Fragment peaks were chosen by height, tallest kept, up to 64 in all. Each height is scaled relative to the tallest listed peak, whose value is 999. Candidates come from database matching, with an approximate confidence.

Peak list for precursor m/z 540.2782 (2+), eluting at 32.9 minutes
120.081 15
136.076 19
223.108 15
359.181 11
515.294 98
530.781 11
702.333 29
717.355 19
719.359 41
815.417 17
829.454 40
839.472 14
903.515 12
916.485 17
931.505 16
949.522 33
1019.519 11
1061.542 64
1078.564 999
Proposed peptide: YSSNIPATAR
Confidence: highly likely, 90%
Modifications: none
Error: +1.0 ppm
Bonds covered: 3 of 9
Taxon: Homo sapiens
Measured neutral mass: 1078.542 Da
Residues whose order the peaks leave open: S3-I5, P6-R10
Peak labels:
mz,ion
136.08,imm(Y)
223.11,a2
515.29,y5
829.45,y8
916.49,y9

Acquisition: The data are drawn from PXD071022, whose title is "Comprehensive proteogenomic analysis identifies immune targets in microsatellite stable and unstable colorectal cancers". Organism(s): Homo sapiens. No enzymatic digestion preceded the measurement of these peptides. Acquisition was done on Orbitrap Ascend.